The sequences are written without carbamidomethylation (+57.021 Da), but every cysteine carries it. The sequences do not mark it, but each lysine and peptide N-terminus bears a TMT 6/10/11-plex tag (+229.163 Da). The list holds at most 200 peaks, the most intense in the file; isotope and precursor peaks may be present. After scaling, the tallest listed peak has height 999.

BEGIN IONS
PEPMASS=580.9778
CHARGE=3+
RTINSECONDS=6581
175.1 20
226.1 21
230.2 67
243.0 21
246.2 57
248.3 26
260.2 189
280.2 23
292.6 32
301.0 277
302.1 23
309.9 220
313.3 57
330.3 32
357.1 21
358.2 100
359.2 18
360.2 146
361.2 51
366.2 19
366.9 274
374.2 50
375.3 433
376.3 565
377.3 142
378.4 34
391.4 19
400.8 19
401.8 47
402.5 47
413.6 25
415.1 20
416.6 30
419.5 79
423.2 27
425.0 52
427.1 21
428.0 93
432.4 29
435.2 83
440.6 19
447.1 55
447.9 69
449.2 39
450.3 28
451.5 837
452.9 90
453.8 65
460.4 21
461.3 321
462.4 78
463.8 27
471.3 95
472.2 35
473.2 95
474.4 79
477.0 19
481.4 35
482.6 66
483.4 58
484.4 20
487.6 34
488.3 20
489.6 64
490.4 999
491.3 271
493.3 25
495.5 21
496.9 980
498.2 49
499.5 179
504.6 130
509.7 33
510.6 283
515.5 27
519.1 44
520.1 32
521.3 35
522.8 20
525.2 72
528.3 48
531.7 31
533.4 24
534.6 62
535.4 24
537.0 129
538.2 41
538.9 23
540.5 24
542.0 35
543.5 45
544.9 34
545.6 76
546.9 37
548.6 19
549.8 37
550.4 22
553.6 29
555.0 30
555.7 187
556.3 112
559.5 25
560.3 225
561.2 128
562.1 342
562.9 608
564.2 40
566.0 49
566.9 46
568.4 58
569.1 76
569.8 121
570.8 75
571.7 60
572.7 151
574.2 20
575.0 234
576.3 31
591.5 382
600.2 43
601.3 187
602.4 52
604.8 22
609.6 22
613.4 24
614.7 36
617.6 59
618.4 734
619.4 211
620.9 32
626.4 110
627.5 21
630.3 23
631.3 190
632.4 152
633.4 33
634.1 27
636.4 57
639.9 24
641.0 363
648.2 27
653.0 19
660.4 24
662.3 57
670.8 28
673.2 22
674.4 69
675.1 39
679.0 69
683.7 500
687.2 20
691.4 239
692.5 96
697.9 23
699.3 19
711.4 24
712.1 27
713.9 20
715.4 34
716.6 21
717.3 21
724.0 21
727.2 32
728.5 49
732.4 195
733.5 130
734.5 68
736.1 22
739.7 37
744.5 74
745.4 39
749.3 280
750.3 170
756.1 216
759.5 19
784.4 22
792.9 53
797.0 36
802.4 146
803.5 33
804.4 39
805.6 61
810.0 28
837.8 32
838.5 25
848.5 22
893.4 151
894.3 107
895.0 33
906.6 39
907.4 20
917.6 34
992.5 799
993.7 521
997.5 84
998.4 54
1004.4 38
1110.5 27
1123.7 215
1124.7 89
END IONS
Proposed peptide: QIFDCVMQNK (confident)
Modifications: only the fixed ones
Molecular formula: C70[13C]8H127N17[15N]2O21S2
Theoretical neutral mass: 1739.9104 Da
Precursor error: +0.6 ppm
Share of listed intensity explained: 38%
Bonds covered: 6 of 9
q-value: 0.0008
Specificity: one end was not made by the enzyme
Residues whose order the peaks leave open: F3-C5, M7-Q8
Assignments: 376.3: y1; 490.4: y2; 749.3: y4; 375.3: y4^2+; 358.2: b1; 471.3: b2; 893.4: b5; 992.5: b6; 496.9: b6^2+; 626.4: b8^2+; 683.7: b9^2+; 732.4: y4-17; 309.9: y3^2+ or b3^2+; 562.1: y7^2+ or b7^2+; 601.3: y3-17 or b3-17; 618.4: y3 or b3; 1123.7: y7 or b7; 575.0: precursor-18^3+; 359.2: b1 iso1; 377.3: y1 iso1; 472.2: b2 iso1; 491.3: y2 iso1; 750.3: y4 iso1; 894.3: b5 iso1

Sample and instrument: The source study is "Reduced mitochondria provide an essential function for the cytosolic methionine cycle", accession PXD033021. The biological material was derived from Paratrimastix pyriformis. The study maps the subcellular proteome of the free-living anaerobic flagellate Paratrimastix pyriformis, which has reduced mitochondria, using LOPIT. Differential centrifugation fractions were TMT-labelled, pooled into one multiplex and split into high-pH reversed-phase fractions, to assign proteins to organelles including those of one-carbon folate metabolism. Sample details: material: cells; tmt channels: differential centrifugation subcellular fractions (LOPIT). The protease here was trypsin. Spectra from Orbitrap Fusion, fragmentation method CID. MS2 resolution: low (0.5 m/z tolerance).